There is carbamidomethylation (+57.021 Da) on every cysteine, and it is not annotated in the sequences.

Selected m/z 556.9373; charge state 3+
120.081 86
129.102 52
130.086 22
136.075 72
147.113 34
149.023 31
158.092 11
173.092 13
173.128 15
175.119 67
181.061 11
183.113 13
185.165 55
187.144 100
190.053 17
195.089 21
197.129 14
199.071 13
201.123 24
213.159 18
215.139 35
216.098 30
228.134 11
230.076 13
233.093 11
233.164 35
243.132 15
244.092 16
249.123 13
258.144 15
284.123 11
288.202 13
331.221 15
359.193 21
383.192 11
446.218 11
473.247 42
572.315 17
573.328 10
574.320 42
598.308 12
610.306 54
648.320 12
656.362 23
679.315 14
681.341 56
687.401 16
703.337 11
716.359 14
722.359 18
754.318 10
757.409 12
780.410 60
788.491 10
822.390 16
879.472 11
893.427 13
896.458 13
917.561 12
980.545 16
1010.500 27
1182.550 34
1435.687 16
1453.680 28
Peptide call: SQGTLGN[Deamidated]NSIYSDRR
Match confidence: fair
Close rivals: SQGTLGNN[Deamidated]SIYSDRR (speculative)
Positional isomers that this scan does not fully resolve.
Protein's organism: Schistosoma mansoni
Precursor neutral mass: 1667.790 Da
Identified fragments under the best match: 136.08: Imm-Y; 158.09: y1-17; 175.12: y1; 199.07: b2-17; 216.10: b2; 331.22: y2; 648.32: y11^2+; 679.32: y5-17; 896.46: y7; 1010.50: y8; 1182.55: y10; 1435.69: y13-18

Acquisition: Biological source: Schistosoma mansoni. The sample: material: male head; time: adult, 45 days after mouse infection; sex: male. Enzymatic digestion was performed using trypsin.